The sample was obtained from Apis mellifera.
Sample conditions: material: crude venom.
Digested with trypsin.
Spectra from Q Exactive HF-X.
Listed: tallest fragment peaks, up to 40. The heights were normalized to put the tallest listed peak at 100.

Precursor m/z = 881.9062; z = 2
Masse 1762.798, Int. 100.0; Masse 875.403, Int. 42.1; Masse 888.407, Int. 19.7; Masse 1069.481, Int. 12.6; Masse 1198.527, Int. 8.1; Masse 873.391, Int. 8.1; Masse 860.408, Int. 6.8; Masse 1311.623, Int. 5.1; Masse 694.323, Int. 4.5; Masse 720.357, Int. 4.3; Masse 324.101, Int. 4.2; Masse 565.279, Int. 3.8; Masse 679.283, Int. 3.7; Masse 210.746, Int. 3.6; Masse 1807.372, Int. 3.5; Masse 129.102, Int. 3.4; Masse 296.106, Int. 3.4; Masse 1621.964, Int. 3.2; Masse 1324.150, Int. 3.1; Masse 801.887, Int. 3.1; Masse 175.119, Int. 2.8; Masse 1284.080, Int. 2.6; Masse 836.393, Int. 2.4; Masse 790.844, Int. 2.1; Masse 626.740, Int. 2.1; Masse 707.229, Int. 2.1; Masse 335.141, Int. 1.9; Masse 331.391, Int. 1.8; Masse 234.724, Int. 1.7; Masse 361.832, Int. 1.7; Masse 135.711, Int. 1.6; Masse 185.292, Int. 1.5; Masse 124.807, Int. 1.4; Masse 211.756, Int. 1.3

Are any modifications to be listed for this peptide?
Yes. To report: carbamidomethylation on C1, carbamidomethylation on H6 and carbamidomethylation on C11.

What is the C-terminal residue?
Arginine, i.e. R.

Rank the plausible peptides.
* C[Carbamidomethyl]YKLEH[Carbamidomethyl]PVTGC[Carbamidomethyl]GER, highly likely, 90%

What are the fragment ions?
y1	175.119
a2	296.106
b2	324.101
b4	565.279
y6	679.283
b5	694.323
y12 2+	720.357
y13 2+	801.887
a6	860.408
p-NH3 2+	873.391
y8	875.403
b6	888.407
y9	1069.481
y10	1198.527
y11	1311.623
p	1762.798

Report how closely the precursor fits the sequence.
With a calculated m/z of 881.9036, the error comes to +2.9 ppm.

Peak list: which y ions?
y1, y6, y8, y9, y10, y11, y12 and y13.